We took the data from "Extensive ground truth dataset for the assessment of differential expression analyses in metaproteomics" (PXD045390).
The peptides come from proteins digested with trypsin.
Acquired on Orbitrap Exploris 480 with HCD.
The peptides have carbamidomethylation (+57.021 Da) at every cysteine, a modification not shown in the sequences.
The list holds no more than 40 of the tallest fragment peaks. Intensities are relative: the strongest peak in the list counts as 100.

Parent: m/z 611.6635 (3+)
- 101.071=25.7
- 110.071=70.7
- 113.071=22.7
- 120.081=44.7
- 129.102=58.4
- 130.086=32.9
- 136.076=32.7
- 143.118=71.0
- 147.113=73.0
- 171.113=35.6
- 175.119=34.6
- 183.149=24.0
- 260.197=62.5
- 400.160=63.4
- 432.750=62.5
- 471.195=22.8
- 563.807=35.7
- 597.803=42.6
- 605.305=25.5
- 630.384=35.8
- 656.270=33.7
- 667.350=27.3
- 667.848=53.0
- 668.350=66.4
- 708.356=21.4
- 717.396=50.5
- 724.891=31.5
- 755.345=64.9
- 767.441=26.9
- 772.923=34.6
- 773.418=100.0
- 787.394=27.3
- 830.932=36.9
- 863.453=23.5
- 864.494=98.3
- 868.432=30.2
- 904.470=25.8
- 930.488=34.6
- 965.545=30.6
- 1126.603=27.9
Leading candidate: DFHAGQVLTPHAGIEIK
P(correct): 99%
Elemental formula: C83H129N23O24; Share of listed intensity explained: 58%; Bond coverage: 10 of 16; Residues the ladder does not order: D1-H3, G5-Q6, A12-E15
Peak identities: {"147.11": "y1 +K", "260.20": "y2 +I", "630.38": "y6", "767.44": "y7 +H", "864.49": "y8 +P", "432.75": "y8++", "965.55": "y9 +T", "400.16": "b3 +DFH", "471.20": "b4 +A", "656.27": "b6 +GQ", "755.35": "b7 +V", "868.43": "b8 +L", "787.39": "b15++", "129.10": "y1-H2O", "130.09": "y1-NH3", "143.12": "internal-GI-CO", "171.11": "internal-GI", "605.31": "internal-PHAGIE", "101.07": "immonium Q", "110.07": "immonium H", "120.08": "immonium F"}